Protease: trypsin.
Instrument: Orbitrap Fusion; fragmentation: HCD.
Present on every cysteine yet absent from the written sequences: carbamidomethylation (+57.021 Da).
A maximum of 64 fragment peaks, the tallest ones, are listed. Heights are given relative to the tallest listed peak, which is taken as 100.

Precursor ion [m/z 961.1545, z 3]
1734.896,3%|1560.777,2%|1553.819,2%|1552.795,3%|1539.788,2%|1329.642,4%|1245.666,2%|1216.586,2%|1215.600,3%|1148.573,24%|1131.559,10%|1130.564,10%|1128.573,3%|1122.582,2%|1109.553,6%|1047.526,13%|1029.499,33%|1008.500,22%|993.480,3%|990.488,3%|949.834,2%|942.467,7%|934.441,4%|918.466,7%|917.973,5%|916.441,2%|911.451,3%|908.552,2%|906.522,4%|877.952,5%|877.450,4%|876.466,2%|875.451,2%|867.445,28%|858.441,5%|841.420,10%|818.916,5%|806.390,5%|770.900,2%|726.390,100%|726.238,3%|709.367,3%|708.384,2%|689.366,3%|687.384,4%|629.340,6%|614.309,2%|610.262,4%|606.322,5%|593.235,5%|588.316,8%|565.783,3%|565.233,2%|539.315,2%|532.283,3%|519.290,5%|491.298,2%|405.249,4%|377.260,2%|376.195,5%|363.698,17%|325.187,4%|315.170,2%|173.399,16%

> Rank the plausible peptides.
FSGFGNPVQITPPPINSVSTDPPGVSGGR - 0.99

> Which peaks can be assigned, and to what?
315.170: y7^2+ | 325.187: internal PVQ | 363.698: y8^2+ | 376.195: y4 | 405.249: internal PPPI | 519.290: internal PPPIN | 532.283: y6 | 593.235: b6-17 | 606.322: internal PPPINS | 610.262: b6 | 629.340: y7 | 708.384: y8-18 | 709.367: y8-17 | 726.390: y8 | 806.390: b8 | 818.916: y17^2+ | 841.420: y9 | 858.441: y18-18^2+ | 867.445: y18^2+ | 916.441: b9-18 | 917.973: y19^2+ | 934.441: b9 | 942.467: y10 | 1029.499: y11 | 1047.526: b10 | 1128.573: y12 | 1130.564: b11-18 | 1131.559: b11-17 | 1148.573: b11 | 1215.600: y13 | 1329.642: y14 | 1539.788: y16 | 1552.795: b15

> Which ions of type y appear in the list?
y4, y6, y7, y8, y9, y10, y11, y12, y13, y14, y16, y17, y18 and y19.

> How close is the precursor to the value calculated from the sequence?
Error in ppm: +0.4 (calculated m/z 961.1542).

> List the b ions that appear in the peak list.
b6, b8, b9, b10, b11 and b15.